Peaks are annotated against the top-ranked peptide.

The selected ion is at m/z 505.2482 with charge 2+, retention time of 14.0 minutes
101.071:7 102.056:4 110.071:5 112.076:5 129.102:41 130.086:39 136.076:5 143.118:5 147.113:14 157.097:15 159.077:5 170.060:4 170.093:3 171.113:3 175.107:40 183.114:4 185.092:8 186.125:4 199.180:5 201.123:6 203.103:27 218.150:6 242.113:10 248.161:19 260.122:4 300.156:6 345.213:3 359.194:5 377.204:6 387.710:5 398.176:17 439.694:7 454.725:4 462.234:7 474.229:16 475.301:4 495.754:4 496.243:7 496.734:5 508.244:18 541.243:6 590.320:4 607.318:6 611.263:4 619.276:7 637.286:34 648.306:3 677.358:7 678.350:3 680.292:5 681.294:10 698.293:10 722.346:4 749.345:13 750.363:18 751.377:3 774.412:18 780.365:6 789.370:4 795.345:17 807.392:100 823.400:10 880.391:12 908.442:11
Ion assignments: 807.39 y7, 129.10 y1-H2O, 175.11 a2, 130.09 y1-NH3, 637.29 y5, 203.10 b2, 248.16 y2, 508.24 y4, 147.11 y1, 908.44 y8, 242.11 b3-H2O, 185.09 b2-H2O, 496.24 p-H2O++, 619.28 y5-H2O, 377.20 y3, 300.16 int GIE, 159.08 int TG, 496.73 p-NH3++, 359.19 y3-H2O, 143.12 int GI-CO, 260.12 b3, 102.06 Imm-E, 454.73 y8++, 171.11 int GI
Suggested sequence: TTGIEMETK
Confidence in the match: 99%
Next best: n/a
Formula: C41H72N10O17S
Theoretical neutral mass: 1008.4798 Da
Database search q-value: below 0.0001
Species: Cellulophaga lytica
Neutral mass: 1008.482 Da

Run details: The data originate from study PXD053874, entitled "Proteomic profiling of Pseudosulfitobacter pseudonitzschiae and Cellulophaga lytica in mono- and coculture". Organisms in this study: Cellulophaga lytica and Pseudosulfitobacter pseudonitzschiae. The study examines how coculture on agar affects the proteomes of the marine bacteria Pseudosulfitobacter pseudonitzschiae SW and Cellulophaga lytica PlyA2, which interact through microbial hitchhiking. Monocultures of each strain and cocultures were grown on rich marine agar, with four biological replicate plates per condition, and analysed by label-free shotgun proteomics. Recorded for this sample: material: cells from agar colonies; medium: RMAR agar (1.2% agar). Proteins were digested with trypsin. MS/MS on Orbitrap Exploris 480, fragmentation by HCD.